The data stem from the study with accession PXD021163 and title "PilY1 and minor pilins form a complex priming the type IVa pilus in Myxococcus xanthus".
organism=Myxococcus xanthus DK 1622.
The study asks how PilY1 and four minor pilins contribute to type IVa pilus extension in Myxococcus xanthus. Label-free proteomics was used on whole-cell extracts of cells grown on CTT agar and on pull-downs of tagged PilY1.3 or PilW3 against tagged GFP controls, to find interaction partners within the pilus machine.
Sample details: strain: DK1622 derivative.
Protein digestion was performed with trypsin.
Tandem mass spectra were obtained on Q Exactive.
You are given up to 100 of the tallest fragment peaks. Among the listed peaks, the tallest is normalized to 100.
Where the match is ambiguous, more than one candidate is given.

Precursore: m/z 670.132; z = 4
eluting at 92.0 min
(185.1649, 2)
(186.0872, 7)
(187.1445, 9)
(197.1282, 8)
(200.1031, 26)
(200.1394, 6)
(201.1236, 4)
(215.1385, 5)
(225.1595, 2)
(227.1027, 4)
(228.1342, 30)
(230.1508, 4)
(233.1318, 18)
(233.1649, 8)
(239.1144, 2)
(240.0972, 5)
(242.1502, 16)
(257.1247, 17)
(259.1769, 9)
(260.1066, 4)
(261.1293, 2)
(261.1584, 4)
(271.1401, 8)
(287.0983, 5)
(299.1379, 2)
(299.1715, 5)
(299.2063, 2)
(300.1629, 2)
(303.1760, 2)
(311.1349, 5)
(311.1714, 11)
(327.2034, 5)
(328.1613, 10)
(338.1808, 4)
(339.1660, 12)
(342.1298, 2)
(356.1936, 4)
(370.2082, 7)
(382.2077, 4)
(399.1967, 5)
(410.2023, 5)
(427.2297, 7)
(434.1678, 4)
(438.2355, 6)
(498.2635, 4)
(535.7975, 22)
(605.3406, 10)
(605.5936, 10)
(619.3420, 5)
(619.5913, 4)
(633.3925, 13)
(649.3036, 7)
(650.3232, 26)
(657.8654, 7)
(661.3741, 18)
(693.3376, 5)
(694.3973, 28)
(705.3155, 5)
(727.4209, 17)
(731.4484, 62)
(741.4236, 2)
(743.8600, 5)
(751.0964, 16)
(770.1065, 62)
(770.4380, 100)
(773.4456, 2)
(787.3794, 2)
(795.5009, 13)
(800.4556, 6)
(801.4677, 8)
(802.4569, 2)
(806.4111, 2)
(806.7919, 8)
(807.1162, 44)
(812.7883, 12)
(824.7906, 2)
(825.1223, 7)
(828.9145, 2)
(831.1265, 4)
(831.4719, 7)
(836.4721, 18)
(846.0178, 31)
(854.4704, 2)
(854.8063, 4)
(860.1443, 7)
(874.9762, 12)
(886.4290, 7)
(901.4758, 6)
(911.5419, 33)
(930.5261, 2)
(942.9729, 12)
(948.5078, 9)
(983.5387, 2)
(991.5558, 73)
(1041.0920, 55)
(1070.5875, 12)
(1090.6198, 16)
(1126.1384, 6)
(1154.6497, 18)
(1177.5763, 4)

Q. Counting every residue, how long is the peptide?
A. 25 residues.

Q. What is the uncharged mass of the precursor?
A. The expression (m/z − 1.00728) × 4 evaluates to 2676.499 Da.

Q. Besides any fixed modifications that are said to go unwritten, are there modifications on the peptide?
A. Yes, the peptide bears carbamidomethylation on C9.

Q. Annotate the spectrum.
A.
- y11++, 633.3925
- y13++ +PV, 731.4484
- y14++ +K, 795.5009
- y15++ +T, 846.0178
- y16++ +M, 911.5419
- y17++ +C(cam), 991.5558
- y17+++, 661.3741
- y18++ +V, 1041.0920
- y18+++, 694.3973
- y19++ +V, 1090.6198
- y19+++, 727.4209
- y20++ +A, 1126.1384
- y20+++, 751.0964
- y21++ +G, 1154.6497
- y21+++, 770.1065
- y22+++ +Q, 812.7883
- y23+++ +A, 836.4721
- y24+++ +A, 860.1443
- b3 +VAA, 242.1502
- b4 +Q, 370.2082
- b5 +G, 427.2297
- b6 +A, 498.2635
- b5-NH3, 410.2023
- internal-QG, 186.0872
- internal-PV, 197.1282
- internal-AQ, 200.1031
- internal-VQ-CO, 200.1394
- internal-VQ, 228.1342
- internal-TK, 230.1508
- internal-AQG, 257.1247
- internal-VC(cam), 260.1066
- internal-AAQ, 271.1401
- internal-VQA, 299.1715
- internal-TKP, 327.2034
- internal-AAQG, 328.1613
- internal-QGAV, 356.1936
- y21+++ M+1, 770.4380

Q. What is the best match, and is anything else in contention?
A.
1) VAAQGAVVC(cam)MTKPVPLRELVQAIAR | near certain, 99%

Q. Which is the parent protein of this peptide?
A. Response regulator (MXAN_0460, Q1DF43), residues 217 to 241.

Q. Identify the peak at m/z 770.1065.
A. The m/z 770.1065 peak is y21+++, meaning the last 21 residues (GAVVCMTKPVPLRELVQAIAR), charge 3+.

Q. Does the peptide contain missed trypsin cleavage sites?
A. Cleavage was missed after R17, for a total of 1.

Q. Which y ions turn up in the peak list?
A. y11, y13, y14, y15, y16, y17, y18, y19, y20, y21, y22, y23 and y24.